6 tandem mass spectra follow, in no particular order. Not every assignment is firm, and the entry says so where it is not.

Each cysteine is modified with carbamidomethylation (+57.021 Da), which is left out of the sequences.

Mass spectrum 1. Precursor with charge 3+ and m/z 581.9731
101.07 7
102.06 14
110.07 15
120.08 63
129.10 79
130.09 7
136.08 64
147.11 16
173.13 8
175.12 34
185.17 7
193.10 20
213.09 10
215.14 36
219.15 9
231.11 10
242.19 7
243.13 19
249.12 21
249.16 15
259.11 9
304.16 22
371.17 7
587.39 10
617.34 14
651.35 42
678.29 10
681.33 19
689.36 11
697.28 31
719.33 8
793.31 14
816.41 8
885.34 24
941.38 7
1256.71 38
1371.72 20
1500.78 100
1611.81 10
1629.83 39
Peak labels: no ion series assigned
Putative peptide: not identified

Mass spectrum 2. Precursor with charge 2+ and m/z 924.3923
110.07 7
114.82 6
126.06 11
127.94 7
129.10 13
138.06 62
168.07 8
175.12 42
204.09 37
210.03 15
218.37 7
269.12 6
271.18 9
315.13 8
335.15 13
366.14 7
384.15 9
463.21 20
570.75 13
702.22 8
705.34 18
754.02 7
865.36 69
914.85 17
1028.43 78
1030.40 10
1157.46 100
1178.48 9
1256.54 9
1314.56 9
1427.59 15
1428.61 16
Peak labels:
175.12: y1
335.15: y2
463.21: y3
705.34: y5
865.36: y6
1028.43: y7
1157.46: y8
1256.54: y9
1427.59: y12
315.13: b4-H2O
Putative peptide: GTSSSGGGVEYCELQCR as its M+1 isotope (very high)
Source protein: Cilia- and flagella-associated protein 300 (Tb04.1D20.120, Q57Y38)

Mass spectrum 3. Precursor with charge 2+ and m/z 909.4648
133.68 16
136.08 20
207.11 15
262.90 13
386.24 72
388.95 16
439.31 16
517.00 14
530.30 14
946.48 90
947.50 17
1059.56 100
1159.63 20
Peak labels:
386.24: y4
530.30: y6
946.48: y10
1059.56: y11
Putative peptide: LTEDAEVLSTEVGSPAAK as its M+1 isotope (low)

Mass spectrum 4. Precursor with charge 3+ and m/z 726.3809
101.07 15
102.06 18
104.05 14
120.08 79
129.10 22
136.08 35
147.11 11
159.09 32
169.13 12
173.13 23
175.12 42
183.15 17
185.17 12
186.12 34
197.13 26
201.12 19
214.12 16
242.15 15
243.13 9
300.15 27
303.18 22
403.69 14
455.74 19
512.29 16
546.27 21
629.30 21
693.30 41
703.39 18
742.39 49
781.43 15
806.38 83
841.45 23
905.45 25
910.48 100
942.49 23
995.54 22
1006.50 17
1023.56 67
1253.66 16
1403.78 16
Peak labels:
175.12: y1
303.18: y2
546.27: y4
693.30: y5
806.38: y6
403.69: y6++
905.45: y7
1006.50: y8
781.43: b6
910.48: b7
455.74: b7++
1023.56: b8
512.29: b8++
629.30: y5-CH4SO
742.39: y6-CH4SO
1253.66: b10-H2O
169.13: int(PV-CO)
173.13: int(TV-CO)
197.13: int(PV)
201.12: int(TV)
243.13: int(EL)
101.07: imm. Q
102.06: imm. E
104.05: imm. M
120.08: imm. F
159.09: imm. W
Putative peptide: WRIPVEELFTVLM(+15.99)NEQR as its M+1 isotope (very high)
Source protein: Activator of Hsp90 ATPase AHSA1-like N-terminal domain-containing protein (Tb10.61.3210, Q388M8)

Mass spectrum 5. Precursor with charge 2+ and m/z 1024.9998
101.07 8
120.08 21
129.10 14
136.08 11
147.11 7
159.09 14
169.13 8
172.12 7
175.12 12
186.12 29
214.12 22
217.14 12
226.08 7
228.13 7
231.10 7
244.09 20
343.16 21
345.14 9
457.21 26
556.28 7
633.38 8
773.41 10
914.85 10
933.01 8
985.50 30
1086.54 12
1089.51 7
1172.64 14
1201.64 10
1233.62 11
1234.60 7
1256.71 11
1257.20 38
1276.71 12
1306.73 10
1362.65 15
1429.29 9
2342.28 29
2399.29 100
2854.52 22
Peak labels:
175.12: y1
773.41: y7
985.50: y9
1086.54: y10
1233.62: y11
1362.65: y12
231.10: b2
345.14: b3
120.08: imm. F
Putative peptide: TENIDLEFTPDAVDELAR as its M+1 isotope (high)
Source protein: ATP-dependent protease ATPase subunit HslU2 (HslU2, Q382V8)

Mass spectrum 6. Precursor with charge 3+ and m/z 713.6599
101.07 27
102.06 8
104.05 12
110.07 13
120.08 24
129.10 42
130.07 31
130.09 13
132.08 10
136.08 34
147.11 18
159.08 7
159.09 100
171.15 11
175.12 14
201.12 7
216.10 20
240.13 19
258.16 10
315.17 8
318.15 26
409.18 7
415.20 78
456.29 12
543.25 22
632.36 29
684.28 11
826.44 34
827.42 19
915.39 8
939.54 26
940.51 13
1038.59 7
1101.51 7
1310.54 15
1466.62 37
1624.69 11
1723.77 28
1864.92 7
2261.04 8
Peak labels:
318.15: y3
415.20: y4
159.08: b2
315.17: b4
1624.69: b16
1723.77: b17
240.13: b3-H2O
409.18: int(VGHD)
101.07: imm. Q
104.05: imm. M
110.07: imm. H
Putative peptide: ASVGPDSSQMQQVGHDVPPMA as its M+1 isotope (high)
Source protein: Zinc finger protein 2, putative (Tb03.27F10.800, Q57WV5)

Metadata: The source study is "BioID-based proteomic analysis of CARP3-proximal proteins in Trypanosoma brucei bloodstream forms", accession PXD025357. Species sampled: Trypanosoma brucei. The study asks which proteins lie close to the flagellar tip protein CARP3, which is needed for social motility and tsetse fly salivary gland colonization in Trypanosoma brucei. For digestion, trypsin was used. The peptides were measured on Q Exactive. Charge deconvolution was applied to those fragments whose charge was readable.